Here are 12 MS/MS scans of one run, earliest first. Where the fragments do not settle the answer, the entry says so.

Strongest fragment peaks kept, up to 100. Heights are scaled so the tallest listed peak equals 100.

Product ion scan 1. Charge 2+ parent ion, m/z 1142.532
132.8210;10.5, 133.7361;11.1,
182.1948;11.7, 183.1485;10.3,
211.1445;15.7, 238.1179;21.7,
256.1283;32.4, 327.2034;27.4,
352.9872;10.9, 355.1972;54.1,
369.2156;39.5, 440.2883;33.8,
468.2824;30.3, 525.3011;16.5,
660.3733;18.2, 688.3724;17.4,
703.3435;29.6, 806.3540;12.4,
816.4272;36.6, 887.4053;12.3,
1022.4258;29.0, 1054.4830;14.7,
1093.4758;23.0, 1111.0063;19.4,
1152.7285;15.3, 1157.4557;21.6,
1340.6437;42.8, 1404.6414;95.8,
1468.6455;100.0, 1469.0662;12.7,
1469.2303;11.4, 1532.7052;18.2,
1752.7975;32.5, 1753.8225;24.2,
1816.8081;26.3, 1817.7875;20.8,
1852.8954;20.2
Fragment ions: 183.1485 [a2], 211.1445 [b2], 238.1179 [internal PSA-H2O], 256.1283 [internal PSA], 355.1972 [internal PSAV], 369.2156 [b4], 440.2883 [a5], 468.2824 [b5], 525.3011 [b6], 660.3733 [a7], 688.3724 [b7], 816.4272 [b8], 1157.4557 [y10], 1468.6455 [y13], 1816.8081 [y16]
Proposed peptide: IPSAVGYQPTLATDM[+31.9898]GSMQER
Reliability: outside chance
Alternatives: IPSAVGYQPTLATDMGSM[+31.9898]QER, outside chance
The site of the modification is ambiguous.

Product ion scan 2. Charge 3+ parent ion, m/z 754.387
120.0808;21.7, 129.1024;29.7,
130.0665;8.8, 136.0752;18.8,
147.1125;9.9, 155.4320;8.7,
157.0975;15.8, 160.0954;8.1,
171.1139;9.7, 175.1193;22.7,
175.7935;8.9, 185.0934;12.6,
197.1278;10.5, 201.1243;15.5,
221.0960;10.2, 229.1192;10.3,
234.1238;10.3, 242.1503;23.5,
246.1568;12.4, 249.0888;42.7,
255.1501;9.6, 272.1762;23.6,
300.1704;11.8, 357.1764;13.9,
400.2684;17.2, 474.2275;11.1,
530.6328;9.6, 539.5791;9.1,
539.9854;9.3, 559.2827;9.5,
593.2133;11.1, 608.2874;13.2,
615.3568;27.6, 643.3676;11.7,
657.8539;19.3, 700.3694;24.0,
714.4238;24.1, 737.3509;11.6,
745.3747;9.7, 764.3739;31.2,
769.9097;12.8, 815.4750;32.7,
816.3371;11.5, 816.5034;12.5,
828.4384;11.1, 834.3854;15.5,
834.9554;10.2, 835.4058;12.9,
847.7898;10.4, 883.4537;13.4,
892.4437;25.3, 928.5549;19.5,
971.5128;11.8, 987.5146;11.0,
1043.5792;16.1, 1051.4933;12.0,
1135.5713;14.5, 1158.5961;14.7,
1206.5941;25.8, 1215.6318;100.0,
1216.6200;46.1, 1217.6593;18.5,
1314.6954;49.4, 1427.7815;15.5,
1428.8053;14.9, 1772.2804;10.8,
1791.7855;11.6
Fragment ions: 175.1193 [y1], 185.0934 [b2-CH4SO], 221.0960 [a2], 249.0888 [b2], 357.1764 [internal N[+0.9840]IQ], 400.2684 [y3], 593.2133 [b6], 615.3568 [y5], 657.8539 [y12²⁺], 714.4238 [y6], 769.9097 [y14-NH3²⁺], 815.4750 [y7], 834.9554 [y15²⁺], 883.4537 [b9-CH4SO], 928.5549 [y8], 971.5128 [y18²⁺], 1043.5792 [y9], 1158.5961 [y10], 1215.6318 [y11], 1314.6954 [y12], 1427.7815 [y13]
Proposed peptide: M[+15.9949]TAGTN[+0.9840]IQIVGDDLTVTNPKR
Reliability: probable

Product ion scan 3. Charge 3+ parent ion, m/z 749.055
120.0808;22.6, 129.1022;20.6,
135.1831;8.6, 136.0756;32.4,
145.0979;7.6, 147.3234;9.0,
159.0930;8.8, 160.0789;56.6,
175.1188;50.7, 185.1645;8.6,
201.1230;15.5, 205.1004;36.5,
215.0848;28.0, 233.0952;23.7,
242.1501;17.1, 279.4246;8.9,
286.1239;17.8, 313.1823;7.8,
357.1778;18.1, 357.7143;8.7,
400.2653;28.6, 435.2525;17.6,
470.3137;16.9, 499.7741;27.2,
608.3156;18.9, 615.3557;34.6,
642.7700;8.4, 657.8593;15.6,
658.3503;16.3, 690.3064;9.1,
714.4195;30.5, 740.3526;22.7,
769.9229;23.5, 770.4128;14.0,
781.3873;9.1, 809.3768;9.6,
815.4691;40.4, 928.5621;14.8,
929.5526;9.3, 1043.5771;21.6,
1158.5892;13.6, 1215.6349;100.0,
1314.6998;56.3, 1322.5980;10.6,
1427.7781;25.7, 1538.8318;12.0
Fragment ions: 175.1188 [y1], 201.1230 [internal TV], 205.1004 [a2], 215.0848 [b2-H2O], 233.0952 [b2], 242.1501 [internal IQ], 286.1239 [b3-H2O], 357.1778 [internal N[+0.9840]IQ], 357.7143 [y6²⁺], 400.2653 [y3], 608.3156 [y11²⁺], 615.3557 [y5], 657.8593 [y12²⁺], 690.3064 [b7], 714.4195 [y6], 769.9229 [y14-NH3²⁺], 815.4691 [y7], 928.5621 [y8], 1043.5771 [y9], 1158.5892 [y10], 1215.6349 [y11], 1314.6998 [y12], 1427.7781 [y13], 1538.8318 [y14-NH3]
Proposed peptide: MTAGTN[+0.9840]IQIVGDDLTVTNPKR
Reliability: probable

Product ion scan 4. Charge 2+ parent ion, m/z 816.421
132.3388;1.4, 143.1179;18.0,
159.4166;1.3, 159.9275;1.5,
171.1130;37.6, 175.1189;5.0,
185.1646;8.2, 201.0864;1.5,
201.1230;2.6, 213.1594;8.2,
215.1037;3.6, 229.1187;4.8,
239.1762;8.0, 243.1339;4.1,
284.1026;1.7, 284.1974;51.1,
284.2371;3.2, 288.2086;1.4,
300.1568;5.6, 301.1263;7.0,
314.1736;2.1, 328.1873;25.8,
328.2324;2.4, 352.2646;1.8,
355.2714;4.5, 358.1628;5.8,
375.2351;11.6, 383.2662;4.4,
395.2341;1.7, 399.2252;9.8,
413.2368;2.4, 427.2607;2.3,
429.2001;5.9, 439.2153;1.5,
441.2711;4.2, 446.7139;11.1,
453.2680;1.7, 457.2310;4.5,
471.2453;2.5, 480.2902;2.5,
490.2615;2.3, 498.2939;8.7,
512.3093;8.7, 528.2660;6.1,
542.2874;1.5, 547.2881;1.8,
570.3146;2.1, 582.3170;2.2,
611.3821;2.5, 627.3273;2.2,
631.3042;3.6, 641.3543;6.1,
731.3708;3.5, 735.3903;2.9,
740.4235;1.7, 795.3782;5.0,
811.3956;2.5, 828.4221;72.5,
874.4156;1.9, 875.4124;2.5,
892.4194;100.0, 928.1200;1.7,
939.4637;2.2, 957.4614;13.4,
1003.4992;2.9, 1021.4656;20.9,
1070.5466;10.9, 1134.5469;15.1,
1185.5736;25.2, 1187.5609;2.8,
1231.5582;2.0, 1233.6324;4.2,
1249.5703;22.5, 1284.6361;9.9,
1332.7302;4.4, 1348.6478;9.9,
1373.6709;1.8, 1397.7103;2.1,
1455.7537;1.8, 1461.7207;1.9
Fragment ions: 143.1179 [a2], 171.1130 [b2], 175.1189 [y1], 185.1646 [internal VL-CO], 201.1230 [internal DL-CO], 213.1594 [internal VL], 215.1037 [internal VD], 229.1187 [internal DL], 243.1339 [internal LE], 284.1974 [b3], 328.1873 [internal LVD], 355.2714 [a4], 358.1628 [internal DLE], 383.2662 [b4], 441.2711 [internal LVDL], 446.7139 [y8²⁺], 457.2310 [internal VDLE], 490.2615 [y4], 498.2939 [b5], 611.3821 [b6], 731.3708 [y13²⁺], 740.4235 [b7], 795.3782 [y7], 828.4221 [y8-CH4SO], 874.4156 [y8-H2O], 892.4194 [y8], 957.4614 [y9-CH4SO], 1021.4656 [y9], 1070.5466 [y10-CH4SO], 1134.5469 [y10], 1185.5736 [y11-CH4SO], 1231.5582 [y11-H2O], 1249.5703 [y11], 1348.6478 [y12], 1461.7207 [y13]
Proposed peptide: AVLVDLEPGTM[+15.9949]D[+14.0157]SVR
Reliability: favoured
Alternatives: AVLVDLEPGTM[+15.9949]DSVR[+14.0157], outside chance
The site of the modification is ambiguous.

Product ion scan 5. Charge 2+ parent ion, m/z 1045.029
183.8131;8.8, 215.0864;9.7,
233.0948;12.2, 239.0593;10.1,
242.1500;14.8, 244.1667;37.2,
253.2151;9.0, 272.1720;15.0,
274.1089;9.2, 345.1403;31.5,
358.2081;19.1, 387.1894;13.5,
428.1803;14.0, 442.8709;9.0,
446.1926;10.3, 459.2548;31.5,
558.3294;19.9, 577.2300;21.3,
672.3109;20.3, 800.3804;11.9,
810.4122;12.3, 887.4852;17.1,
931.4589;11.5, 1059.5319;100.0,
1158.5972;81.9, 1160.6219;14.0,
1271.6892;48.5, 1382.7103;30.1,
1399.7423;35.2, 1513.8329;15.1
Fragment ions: 215.0864 [b2-H2O], 233.0948 [b2], 242.1500 [internal IQ], 244.1667 [y2], 345.1403 [internal AGTN[+0.9840]], 358.2081 [y3], 387.1894 [internal GTN[+0.9840]I], 459.2548 [y4], 558.3294 [y5], 577.2300 [b6], 672.3109 [b7-H2O], 887.4852 [y8], 931.4589 [b9], 1059.5319 [y10], 1158.5972 [y11], 1271.6892 [y12], 1382.7103 [y13-NH3], 1399.7423 [y13]
Proposed peptide: MTAGTN[+0.9840]IQIVGDDLTVTNPK
Reliability: probable

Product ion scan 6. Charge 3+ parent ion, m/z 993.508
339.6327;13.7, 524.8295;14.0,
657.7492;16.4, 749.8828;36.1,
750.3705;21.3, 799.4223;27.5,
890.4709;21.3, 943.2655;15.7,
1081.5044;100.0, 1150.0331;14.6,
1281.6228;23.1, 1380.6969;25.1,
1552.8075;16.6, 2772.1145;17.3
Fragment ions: 749.8828 [b14²⁺], 799.4223 [b15²⁺], 890.4709 [b17-H2O²⁺], 1081.5044 [y9], 1281.6228 [y11], 1380.6969 [y12]
Proposed peptide: EVAEAYLGKEVTHAVVTVPAYFNDAQR at M+1
Reliability: uncertain

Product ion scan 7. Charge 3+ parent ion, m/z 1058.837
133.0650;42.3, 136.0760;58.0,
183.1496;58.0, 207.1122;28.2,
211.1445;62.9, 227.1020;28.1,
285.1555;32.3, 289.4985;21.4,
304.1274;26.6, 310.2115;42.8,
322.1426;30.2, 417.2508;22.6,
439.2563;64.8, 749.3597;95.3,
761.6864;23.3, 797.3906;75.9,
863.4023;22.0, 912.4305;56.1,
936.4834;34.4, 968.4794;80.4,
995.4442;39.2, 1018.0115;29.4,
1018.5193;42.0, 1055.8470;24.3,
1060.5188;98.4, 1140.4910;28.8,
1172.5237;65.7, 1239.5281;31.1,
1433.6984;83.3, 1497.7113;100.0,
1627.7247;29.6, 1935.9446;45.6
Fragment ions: 136.0760 [Imm-Y], 183.1496 [internal PI-CO], 207.1122 [a2], 211.1445 [internal PI], 227.1020 [internal EP], 304.1274 [b3-H2O], 310.2115 [internal LVP], 322.1426 [b3], 417.2508 [y3], 439.2563 [internal PIVE], 749.3597 [y13²⁺], 797.3906 [y7], 863.4023 [y15²⁺], 912.4305 [y8], 936.4834 [y17-CH4SO²⁺], 968.4794 [y17²⁺], 1018.0115 [y18²⁺], 1018.5193 [y18²⁺ isotope], 1172.5237 [y10], 1433.6984 [y13-CH4SO], 1497.7113 [y13], 1935.9446 [y17]
Proposed peptide: YASIC[+57.0215]QMN[+0.9840]GLVPIVEPEVLM[+15.9949]DGAHDLER at M+1
Reliability: probable
Alternatives: YASIC[+57.0215]Q[+0.9840]MNGLVPIVEPEVLM[+15.9949]DGAHDLER at M+1, outside chance

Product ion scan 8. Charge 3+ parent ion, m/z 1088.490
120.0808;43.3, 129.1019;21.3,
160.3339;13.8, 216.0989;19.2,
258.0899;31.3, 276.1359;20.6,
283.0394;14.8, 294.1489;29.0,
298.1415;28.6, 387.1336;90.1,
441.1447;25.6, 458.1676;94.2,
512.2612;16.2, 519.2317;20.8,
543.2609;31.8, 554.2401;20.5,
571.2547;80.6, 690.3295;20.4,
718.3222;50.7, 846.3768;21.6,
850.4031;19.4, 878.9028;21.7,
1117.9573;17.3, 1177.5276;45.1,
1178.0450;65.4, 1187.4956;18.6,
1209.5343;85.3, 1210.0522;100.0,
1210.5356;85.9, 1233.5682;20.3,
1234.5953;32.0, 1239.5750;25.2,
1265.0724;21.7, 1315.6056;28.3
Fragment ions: 120.0808 [Imm-F], 129.1019 [y1-H2O], 258.0899 [b2], 276.1359 [y2-H2O], 294.1489 [y2], 298.1415 [internal PEA], 387.1336 [b3], 458.1676 [b4], 543.2609 [a5], 571.2547 [b5], 690.3295 [a6], 718.3222 [b6], 846.3768 [b7], 1177.5276 [b10], 1187.4956 [b21-H2O²⁺], 1209.5343 [y21²⁺], 1239.5750 [y10], 1265.0724 [y22-NH3²⁺]
Proposed peptide: C[+57.0215]PEALFQPSFLGMESC[+57.0215]GLHETTYNSIM[+15.9949]K
Reliability: probable

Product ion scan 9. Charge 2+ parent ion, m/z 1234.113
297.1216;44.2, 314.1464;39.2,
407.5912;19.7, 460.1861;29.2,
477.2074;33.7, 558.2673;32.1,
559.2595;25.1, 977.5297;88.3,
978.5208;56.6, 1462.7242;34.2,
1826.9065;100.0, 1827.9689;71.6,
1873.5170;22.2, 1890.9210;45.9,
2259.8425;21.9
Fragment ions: 297.1216 [b3-NH3], 314.1464 [b3], 460.1861 [b4-NH3], 477.2074 [b4], 558.2673 [b5-H2O], 559.2595 [b5-NH3], 977.5297 [y8], 1462.7242 [y12], 1890.9210 [y16]
Proposed peptide: QGQYVPM[+15.9949]AIEEQVPIIYC[+57.0215]GVR at M+1
Reliability: favoured
Alternatives: QGQYVP[+15.9949]MAIEEQVPIIYC[+57.0215]GVR at M+1, outside chance
The site of the modification is ambiguous.

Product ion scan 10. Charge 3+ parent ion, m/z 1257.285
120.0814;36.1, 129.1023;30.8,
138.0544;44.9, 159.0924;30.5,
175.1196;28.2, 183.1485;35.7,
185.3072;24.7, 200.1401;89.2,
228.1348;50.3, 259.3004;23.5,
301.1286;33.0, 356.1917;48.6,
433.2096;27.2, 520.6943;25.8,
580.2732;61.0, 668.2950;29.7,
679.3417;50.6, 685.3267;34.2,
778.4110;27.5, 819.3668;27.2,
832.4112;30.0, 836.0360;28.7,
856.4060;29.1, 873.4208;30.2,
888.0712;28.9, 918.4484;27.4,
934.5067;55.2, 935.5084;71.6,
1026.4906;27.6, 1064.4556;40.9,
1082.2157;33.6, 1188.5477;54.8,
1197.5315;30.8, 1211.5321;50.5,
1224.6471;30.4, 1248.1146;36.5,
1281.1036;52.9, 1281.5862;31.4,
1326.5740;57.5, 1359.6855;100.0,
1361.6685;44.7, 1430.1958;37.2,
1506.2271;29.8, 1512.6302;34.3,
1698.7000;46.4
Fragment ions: 120.0814 [Imm-F], 129.1023 [y1-H2O], 200.1401 [a2], 228.1348 [b2], 356.1917 [b3], 433.2096 [y4], 580.2732 [y5], 668.2950 [b6-NH3], 679.3417 [y6], 685.3267 [b6], 778.4110 [y7], 832.4112 [b15²⁺], 934.5067 [y9], 935.5084 [y9 isotope], 1026.4906 [b19²⁺], 1359.6855 [y13]
Proposed peptide: NIQAEEMVEFSSGLKGM[+15.9949]ALNLEPDNVGVVVFGNDK at M+3
Reliability: uncertain
Alternatives: NIQAEEM[+15.9949]VEFSSGLKGMALNLEPDNVGVVVFGNDK at M+3, outside chance
The site of the modification is ambiguous.

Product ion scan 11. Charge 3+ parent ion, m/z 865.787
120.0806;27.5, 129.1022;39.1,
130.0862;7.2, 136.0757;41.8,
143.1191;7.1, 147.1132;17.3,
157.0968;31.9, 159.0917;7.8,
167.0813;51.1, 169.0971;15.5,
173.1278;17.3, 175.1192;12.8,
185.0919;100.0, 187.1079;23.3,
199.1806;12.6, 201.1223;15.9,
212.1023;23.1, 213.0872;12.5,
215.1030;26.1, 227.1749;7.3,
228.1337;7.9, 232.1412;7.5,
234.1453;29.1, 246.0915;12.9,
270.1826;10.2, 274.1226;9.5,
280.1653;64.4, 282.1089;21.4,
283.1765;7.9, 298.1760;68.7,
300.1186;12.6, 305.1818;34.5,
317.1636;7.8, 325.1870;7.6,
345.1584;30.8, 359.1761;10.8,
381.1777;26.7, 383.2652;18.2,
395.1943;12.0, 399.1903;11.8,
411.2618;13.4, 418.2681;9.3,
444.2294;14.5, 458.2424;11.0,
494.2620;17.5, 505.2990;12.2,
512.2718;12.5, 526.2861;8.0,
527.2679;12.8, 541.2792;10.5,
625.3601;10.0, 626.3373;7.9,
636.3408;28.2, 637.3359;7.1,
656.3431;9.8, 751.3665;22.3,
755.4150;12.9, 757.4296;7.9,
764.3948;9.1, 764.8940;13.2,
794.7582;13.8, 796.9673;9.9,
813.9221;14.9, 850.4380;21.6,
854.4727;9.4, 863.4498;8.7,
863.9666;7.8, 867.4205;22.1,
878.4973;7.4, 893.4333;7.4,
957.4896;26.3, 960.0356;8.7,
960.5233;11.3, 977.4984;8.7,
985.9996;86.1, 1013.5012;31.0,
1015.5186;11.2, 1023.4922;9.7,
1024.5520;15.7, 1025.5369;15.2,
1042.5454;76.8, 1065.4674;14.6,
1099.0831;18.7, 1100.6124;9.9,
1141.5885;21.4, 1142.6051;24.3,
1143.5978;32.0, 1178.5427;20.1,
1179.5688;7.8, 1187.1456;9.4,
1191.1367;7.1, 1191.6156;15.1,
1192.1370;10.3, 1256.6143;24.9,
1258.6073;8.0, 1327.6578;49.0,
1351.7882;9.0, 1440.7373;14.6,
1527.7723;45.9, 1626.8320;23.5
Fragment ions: no assignments
Proposed peptide: no confident match

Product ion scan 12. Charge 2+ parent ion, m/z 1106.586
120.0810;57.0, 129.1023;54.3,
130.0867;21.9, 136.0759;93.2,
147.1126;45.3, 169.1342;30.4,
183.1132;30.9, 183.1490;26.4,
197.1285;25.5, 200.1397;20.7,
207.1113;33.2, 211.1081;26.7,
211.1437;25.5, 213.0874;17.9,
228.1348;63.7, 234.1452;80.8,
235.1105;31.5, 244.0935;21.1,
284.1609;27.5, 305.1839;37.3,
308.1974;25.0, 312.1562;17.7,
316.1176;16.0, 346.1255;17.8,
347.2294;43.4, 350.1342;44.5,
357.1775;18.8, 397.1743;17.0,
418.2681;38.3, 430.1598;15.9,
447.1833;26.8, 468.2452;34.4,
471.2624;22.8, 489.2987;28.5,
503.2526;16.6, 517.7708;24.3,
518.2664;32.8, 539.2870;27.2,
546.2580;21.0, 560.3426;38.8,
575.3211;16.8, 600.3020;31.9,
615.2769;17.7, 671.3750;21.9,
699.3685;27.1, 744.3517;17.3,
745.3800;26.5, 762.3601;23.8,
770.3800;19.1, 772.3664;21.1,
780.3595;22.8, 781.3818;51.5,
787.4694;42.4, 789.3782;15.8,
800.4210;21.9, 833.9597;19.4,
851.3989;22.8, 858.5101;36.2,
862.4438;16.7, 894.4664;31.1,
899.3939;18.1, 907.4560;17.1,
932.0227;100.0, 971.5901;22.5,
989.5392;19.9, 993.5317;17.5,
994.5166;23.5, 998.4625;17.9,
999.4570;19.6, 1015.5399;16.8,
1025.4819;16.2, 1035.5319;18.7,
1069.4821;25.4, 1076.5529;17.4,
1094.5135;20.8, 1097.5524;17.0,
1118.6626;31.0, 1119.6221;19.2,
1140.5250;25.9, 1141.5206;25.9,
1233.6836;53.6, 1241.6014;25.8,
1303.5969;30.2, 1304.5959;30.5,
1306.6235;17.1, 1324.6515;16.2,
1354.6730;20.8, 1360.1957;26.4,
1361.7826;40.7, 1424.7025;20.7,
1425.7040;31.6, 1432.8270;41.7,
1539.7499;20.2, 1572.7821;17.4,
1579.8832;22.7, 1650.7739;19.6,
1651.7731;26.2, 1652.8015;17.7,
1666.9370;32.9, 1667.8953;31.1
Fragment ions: no assignments
Proposed peptide: unidentified

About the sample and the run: Digestion was done with trypsin. Instrument of acquisition: Q Exactive HF.